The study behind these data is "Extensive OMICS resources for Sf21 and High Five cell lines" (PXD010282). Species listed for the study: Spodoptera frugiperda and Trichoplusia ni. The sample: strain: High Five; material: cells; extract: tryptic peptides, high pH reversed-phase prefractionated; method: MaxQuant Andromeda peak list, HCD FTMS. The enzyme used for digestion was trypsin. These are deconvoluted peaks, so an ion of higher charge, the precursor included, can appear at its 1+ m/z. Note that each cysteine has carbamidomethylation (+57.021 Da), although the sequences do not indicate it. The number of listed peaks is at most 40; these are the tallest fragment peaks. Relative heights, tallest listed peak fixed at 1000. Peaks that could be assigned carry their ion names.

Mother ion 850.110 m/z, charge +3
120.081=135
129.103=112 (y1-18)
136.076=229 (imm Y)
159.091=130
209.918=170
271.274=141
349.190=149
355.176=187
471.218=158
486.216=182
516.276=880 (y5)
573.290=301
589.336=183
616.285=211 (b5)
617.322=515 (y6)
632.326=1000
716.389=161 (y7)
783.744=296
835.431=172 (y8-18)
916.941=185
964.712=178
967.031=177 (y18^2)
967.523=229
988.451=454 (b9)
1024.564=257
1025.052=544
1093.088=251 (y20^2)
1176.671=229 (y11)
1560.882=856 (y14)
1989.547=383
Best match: LSYHDSGIDIRDPLLHVTPANSK - fairly confident
Modified residues: none | Matched intensity: 47% | Cleavages seen: 7 of 22 | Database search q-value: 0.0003 | Observed mass: 2547.308 Da | Stretches of unproven order: L1-Y3, H4-D5, S6-D9, I10-D12, P13-H16, P19-K23